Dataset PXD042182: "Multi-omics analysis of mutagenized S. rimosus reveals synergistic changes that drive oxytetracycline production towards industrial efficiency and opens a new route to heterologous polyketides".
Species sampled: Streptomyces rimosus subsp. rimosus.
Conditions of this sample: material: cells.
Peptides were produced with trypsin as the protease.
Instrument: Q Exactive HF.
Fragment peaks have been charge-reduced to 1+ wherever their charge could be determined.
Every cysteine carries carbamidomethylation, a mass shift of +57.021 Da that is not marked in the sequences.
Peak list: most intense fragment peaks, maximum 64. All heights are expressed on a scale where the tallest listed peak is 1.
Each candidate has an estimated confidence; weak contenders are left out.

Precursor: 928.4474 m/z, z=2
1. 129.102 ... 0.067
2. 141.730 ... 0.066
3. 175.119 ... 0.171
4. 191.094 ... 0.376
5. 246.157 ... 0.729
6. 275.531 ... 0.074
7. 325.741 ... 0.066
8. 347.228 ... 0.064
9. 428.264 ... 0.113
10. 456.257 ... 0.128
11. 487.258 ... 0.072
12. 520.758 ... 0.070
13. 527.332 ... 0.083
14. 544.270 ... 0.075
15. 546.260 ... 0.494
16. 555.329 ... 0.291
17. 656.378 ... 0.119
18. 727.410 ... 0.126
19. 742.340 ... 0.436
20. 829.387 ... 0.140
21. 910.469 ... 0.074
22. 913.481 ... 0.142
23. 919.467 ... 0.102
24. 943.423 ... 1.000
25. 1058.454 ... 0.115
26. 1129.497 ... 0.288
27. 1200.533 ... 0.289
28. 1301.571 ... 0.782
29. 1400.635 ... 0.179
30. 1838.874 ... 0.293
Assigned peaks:
175.119  y1 +R
246.157  y2 +A
546.260  y5 +QGD
829.387  y8 +PAD
943.423  y10 +GG
1058.454  y11 +D
1129.497  y12 +A
1200.533  y13 +A
1301.571  y14 +T
1400.635  y15 +V
456.257  b6
555.329  b7 +V
656.378  b8 +T
727.410  b9 +A
913.481  b11 +AD
428.264  a6
527.332  a7
Top candidate: KAAGGAVTAADGGPADQGDAR, very high, 99%
Mods: none; Share of listed intensity explained: 74%; Cleavages seen: 10 of 20; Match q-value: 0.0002; Protein's organism: Streptomyces rimosus; Measured neutral mass: 1854.880 Da